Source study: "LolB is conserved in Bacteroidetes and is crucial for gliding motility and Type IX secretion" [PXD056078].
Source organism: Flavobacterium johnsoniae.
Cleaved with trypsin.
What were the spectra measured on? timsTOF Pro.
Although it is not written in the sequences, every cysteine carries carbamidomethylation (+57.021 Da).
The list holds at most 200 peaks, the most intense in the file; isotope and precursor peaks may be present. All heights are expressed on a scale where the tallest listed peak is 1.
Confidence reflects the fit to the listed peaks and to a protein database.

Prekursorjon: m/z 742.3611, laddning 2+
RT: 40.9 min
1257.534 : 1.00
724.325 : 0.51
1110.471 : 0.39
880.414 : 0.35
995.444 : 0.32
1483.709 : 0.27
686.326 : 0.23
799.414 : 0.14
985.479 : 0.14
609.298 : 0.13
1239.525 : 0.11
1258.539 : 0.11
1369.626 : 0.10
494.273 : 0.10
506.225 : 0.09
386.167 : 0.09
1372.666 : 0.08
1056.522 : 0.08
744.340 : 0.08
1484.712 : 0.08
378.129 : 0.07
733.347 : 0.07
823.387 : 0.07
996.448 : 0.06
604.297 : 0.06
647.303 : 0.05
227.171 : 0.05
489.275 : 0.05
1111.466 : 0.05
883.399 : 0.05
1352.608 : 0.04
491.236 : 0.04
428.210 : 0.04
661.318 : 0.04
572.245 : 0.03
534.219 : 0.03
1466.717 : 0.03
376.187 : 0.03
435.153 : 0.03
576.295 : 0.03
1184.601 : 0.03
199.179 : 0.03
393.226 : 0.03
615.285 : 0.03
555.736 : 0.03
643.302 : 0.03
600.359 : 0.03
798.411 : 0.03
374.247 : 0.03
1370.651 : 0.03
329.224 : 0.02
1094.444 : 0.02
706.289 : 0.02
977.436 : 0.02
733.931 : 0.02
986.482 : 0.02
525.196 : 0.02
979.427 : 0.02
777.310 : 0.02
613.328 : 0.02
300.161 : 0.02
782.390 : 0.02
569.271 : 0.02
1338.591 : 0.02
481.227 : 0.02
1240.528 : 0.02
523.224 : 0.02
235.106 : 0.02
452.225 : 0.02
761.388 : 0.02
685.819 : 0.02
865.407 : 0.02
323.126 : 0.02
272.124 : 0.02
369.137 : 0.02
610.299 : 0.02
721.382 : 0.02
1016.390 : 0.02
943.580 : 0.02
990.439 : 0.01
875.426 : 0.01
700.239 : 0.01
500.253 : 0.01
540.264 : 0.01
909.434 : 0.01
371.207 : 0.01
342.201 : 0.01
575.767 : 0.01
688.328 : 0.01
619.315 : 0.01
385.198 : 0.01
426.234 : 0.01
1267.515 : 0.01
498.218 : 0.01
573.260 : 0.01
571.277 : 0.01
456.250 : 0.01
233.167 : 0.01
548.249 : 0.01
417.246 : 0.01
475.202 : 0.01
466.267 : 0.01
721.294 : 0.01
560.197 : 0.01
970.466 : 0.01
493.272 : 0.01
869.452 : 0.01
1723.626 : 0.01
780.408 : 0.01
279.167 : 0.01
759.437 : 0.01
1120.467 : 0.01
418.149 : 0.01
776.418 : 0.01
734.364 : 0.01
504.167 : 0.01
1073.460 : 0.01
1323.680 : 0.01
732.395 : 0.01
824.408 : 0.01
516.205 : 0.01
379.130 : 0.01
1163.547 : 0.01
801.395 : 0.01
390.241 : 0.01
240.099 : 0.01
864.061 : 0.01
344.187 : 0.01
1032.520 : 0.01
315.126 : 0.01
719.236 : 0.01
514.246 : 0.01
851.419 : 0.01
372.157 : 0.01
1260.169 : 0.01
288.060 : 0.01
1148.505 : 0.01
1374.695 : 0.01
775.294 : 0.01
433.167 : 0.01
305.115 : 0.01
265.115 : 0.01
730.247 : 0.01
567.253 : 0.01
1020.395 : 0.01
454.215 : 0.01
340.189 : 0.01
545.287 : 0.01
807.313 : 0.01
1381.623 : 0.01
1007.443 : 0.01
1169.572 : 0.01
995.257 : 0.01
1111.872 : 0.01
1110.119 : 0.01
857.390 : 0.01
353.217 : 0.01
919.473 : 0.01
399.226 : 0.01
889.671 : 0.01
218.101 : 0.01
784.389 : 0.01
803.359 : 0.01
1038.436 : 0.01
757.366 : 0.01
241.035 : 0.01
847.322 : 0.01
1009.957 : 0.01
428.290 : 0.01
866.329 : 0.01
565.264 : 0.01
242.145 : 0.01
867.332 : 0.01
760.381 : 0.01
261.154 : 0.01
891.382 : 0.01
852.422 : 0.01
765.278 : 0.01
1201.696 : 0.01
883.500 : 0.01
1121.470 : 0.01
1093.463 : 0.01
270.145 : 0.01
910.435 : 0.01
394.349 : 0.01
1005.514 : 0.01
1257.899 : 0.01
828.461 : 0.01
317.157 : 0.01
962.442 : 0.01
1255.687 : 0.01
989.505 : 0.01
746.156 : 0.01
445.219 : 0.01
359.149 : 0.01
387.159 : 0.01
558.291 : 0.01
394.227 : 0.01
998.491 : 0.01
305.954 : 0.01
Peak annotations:
* 393.226 = y3 +FAR
* 494.273 = y4 +T
* 609.298 = y5 +D
* 724.325 = y6 +D
* 823.387 = y7 +V
* 880.414 = y8 +G
* 995.444 = y9 +D
* 498.218 = y9++
* 1110.471 = y10 +D
* 555.736 = y10++
* 1257.534 = y11 +F
* 685.819 = y12++ +I
* 227.171 = b2 +II
* 374.247 = b3 +F
* 489.275 = b4 +D
* 604.297 = b5 +D
* 661.318 = b6 +G
* 760.381 = b7 +V
* 875.426 = b8 +D
* 990.439 = b9 +D
* 977.436 = y9-H2O
* 1093.463 = y10-NH3
* 1239.525 = y11-H2O
* 1352.608 = y12-H2O
* 643.302 = b6-H2O
* 857.390 = b8-H2O
* 1073.460 = b10-H2O
* 199.179 = a2
* 732.395 = a7
* 962.442 = a9
* 733.347 = prec-H2O++
* 1483.709 = prec
* 272.124 = internal DGV
* 376.187 = internal IFD
* 378.129 = internal FDD
* 435.153 = internal FDDG
* 379.130 = internal FDD M+1
* 394.227 = y3 M+1
* 610.299 = y5 M+1
* 996.448 = y9 M+1
* 1111.466 = y10 M+1
* 1240.528 = y11-H2O M+1
* 1258.539 = y11 M+1
* 1484.712 = prec M+1
Possible peptides:
* IIFDDGVDDTFAR: secure, 99%
Theoretical neutral mass: 1482.6991 Da; Mass error: +5.8 ppm; Matched intensity: 61%; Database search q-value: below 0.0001; Precursor neutral mass: 1482.708 Da; Order not shown by the fragments: F11-R13
Likely co-fragmented peptide: IGEQAWIAYYNR [z=2] - b4 428.210, y3 452.225, y4 615.285, y5 686.326, b7 798.411, y6 799.414, b8 869.452, b9 1032.520, y8 1056.522, y11 1370.651